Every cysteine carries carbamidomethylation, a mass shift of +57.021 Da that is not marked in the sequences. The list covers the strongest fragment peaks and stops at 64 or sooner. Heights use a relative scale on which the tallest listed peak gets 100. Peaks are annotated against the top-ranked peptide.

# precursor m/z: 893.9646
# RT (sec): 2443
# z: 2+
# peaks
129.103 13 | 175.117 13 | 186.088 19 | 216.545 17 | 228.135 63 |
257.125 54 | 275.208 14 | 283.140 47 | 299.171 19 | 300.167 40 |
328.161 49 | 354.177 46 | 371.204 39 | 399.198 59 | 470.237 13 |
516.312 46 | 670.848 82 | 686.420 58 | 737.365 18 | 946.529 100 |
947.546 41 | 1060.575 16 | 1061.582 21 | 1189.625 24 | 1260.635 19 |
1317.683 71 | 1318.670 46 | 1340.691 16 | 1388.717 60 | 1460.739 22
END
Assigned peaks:
  516.31 y5
  686.42 y7
  946.53 y9
  1060.58 y10
  1189.63 y11
  1317.68 y13
  1388.72 y14
  257.13 b4
  328.16 b5
  399.20 b6
  470.24 b7
  129.10 y1-H2O
  300.17 a5
  371.20 a6
  186.09 internal GQ
  228.14 internal GLG
  299.17 internal LGQ
  1061.58 y10 iso1
First choice: AAGGAAAGAENPYGLGQALK - 0.90
Molecular formula: C77H123N23O26 | Mass error: +7.7 ppm | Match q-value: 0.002 | Observed mass: 1785.915 Da | Specificity: one end was not made by the enzyme | Order not shown by the fragments: A1-G4, G8-A9, P12-Y13, G14-L15, G16-K20

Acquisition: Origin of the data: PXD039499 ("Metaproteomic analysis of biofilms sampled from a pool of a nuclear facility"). Sample conditions: organism: biofilm bacterial community (Sphingomonas, Caulobacter, Acidovorax); material: biofilm scraped from pool wall; setting: storage pool for radioactive materials in a nuclear facility. The protease used was trypsin. Measured on Q Exactive HF.